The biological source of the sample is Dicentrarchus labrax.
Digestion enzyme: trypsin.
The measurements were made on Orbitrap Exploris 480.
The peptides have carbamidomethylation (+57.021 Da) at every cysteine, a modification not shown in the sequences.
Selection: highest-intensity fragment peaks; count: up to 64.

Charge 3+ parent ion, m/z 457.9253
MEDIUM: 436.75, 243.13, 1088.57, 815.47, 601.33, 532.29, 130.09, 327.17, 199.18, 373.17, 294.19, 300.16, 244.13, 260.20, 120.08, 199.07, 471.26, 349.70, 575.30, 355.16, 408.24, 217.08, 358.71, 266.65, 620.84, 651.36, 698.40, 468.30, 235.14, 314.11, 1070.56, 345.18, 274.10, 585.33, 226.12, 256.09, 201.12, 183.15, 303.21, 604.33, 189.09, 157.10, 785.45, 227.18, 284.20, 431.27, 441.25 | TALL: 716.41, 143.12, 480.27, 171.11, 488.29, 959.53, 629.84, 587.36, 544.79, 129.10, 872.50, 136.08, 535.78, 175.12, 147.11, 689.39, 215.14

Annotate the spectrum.
175.12 is y1, 303.21 is y2, 431.27 is y3, 488.29 is y4, 587.36 is y5, 294.19 is y5(2+), 716.41 is y6, 358.71 is y6(2+), 815.47 is y7, 408.24 is y7(2+), 872.50 is y8, 436.75 is y8(2+), 959.53 is y9, 480.27 is y9(2+), 1088.57 is y10, 544.79 is y10(2+), 601.33 is y11(2+), 629.84 is y12(2+), 171.11 is b2, 284.20 is b3, 471.26 is y4-NH3, 698.40 is y6-H2O, 349.70 is y6-H2O(2+), 1070.56 is y10-H2O, 535.78 is y10-H2O(2+), 620.84 is y12-H2O(2+), 143.12 is a2, 129.10 is int(GV-CO), 157.10 is int(GV), 189.09 is int(ES-CO), 199.07 is int(ES-H2O), 215.14 is int(LE-CO), 217.08 is int(ES), 226.12 is int(SGV-H2O), 243.13 is int(LE), 244.13 is int(SGV), 256.09 is int(ESG-H2O), 274.10 is int(ESG), 300.16 is int(GLE), 373.17 is int(ESGV)

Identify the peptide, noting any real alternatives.
LGLESGVEVGQKR
Certainty: near certain, 99%
Alternatives: nothing close

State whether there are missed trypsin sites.
missed=1; after K12.

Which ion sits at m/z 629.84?
m/z 629.84 is identified as y12(2+), representing the last 12 residues (GLESGVEVGQKR), charge 2+.

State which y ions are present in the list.
y1, y2, y3, y4, y5, y6, y7, y8, y9, y10, y11 and y12.